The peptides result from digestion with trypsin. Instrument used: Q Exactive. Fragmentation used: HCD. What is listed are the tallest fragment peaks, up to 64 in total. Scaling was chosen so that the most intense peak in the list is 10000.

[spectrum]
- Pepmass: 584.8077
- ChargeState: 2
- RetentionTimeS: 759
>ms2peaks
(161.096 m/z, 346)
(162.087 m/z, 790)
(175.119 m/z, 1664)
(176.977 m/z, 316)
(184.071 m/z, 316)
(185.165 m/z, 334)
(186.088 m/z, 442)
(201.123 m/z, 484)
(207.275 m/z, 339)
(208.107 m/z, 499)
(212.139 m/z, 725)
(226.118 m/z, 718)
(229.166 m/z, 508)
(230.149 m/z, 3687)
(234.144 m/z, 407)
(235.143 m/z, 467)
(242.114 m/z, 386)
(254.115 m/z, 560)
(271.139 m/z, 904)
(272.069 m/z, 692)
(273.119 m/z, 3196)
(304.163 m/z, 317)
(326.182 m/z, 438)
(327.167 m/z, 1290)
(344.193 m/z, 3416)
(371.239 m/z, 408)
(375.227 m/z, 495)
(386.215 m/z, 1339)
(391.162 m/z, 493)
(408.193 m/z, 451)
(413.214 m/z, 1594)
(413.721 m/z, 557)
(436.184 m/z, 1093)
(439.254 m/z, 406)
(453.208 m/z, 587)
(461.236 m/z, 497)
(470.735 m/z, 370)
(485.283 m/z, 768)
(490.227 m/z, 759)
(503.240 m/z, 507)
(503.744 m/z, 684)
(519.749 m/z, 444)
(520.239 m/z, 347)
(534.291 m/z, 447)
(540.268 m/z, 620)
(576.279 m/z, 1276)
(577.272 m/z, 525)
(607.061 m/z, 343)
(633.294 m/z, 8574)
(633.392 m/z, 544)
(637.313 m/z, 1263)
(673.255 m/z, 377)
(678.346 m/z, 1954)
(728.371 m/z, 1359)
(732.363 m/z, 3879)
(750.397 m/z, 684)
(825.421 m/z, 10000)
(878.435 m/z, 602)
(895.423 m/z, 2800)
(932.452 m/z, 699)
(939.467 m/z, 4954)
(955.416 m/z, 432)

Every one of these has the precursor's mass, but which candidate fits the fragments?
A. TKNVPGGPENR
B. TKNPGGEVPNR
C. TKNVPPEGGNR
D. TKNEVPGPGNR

Choose B, TKNPGGEVPNR. Matches (b and y ions) = 7 for A, 9 for B, 7 for C and 7 for D.

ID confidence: confident, 99%
Fragment ions: y(1) = 175.12, b(2)-H2O = 212.14, b(2) = 230.15, b(3)-H2O = 326.18, b(3)-NH3 = 327.17, b(3) = 344.19, y(3) = 386.22, y(8)^2+ = 413.21, y(9)-H2O^2+ = 461.24, y(4) = 485.28, y(7) = 728.37, y(8) = 825.42, y(9) = 939.47